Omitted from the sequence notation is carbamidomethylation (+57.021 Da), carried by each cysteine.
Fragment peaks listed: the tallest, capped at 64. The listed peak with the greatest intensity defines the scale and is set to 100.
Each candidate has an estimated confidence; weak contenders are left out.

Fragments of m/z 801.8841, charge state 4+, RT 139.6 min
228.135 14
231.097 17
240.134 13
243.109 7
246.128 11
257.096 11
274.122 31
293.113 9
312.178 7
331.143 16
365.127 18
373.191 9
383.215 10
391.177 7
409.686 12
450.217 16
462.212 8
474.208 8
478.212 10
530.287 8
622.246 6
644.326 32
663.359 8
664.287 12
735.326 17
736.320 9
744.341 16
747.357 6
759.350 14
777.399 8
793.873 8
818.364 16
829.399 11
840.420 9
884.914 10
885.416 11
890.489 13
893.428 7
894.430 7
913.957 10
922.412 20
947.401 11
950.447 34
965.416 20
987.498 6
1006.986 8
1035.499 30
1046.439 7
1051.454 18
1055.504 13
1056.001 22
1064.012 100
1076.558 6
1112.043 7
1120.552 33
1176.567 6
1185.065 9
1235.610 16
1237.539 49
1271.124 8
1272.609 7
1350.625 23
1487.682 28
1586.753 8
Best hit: LCGFWATELGGLNQAVHIWEYDNFAHR - 99%
Mods: only the fixed ones
Elemental formula: C147H206N40O40S
Calculated monoisotopic mass: 3203.5036 Da
Error: +1.2 ppm
Backbone bonds with an ion: 24 of 26
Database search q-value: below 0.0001
Species: Nematostella vectensis
Neutral mass: 3203.507 Da
Matched peaks:
LN internal 228.135
TE internal 231.097
NQ internal 243.109
a2 246.128
b2 274.122
EY internal 293.113
y2 312.178
b3 331.143
CGF internal 365.127
y3 383.215
GFW internal 391.177
a4 450.217
GFWA internal 462.212
b4 478.212
y4 530.287
y5 644.326
b5 664.287
b6 735.326
y11 2+ 744.341
y6 759.350
y12 2+ 793.873
b7-H2O 818.364
y13 2+ 829.399
y14-NH3 2+ 884.914
y14-NH3 2+ isotope 885.416
y14 2+ 893.428
y7 922.412
b8-H2O 947.401
y15 2+ 950.447
b8 965.416
y16 2+ 1006.986
y17 2+ 1035.499
y8 1051.454
y18-NH3 2+ 1055.504
y18-NH3 2+ isotope 1056.001
y18 2+ 1064.012
y19-NH3 2+ 1112.043
y19 2+ 1120.552
y20-NH3 2+ 1176.567
y20 2+ 1185.065
y21 2+ 1235.610
y9 1237.539
y22 2+ 1271.124
y10 1350.625
y11 1487.682
y12 1586.753

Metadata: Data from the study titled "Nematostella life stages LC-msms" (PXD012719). Material from Nematostella vectensis was analysed. Protease: trypsin. Peptides were fragmented with HCD and the spectra were recorded on Q Exactive.